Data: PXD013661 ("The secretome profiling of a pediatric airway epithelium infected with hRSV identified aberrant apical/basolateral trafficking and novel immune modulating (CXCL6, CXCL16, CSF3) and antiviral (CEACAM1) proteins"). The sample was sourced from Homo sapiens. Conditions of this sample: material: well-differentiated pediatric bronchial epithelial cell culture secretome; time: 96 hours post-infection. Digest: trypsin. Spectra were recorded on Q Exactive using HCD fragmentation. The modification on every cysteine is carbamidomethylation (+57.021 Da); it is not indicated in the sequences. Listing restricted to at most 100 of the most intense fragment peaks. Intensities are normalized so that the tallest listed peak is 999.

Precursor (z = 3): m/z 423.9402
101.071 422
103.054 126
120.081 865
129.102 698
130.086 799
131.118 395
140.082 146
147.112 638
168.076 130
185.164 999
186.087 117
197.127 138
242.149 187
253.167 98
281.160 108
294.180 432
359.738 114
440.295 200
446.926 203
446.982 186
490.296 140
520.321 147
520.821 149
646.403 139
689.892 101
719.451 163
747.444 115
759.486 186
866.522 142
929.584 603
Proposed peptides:
1) VLQGLLRPVFK, 99%
Modifications: none
Chemical formula: C61H104N16O13
Cleavages seen: 7 of 10
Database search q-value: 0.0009
Source protein: Mucin-16 (MUC16, Q8WXI7)
Location: 13510-13520
Precursor neutral mass: 1268.799 Da
Assigned peaks: 147.112 is y1, 294.180 is y2, 197.127 is y3^2, 490.296 is y4, 646.403 is y5, 759.486 is y6, 929.584 is y8, 129.102 is y1-H2O, 130.086 is y1-NH3, 520.821 is y9-NH3^2, 185.164 is a2, 186.087 is int. QG, 242.149 is int. LQ, 440.295 is int. GLLR, 101.071 is immonium Q, 120.081 is immonium F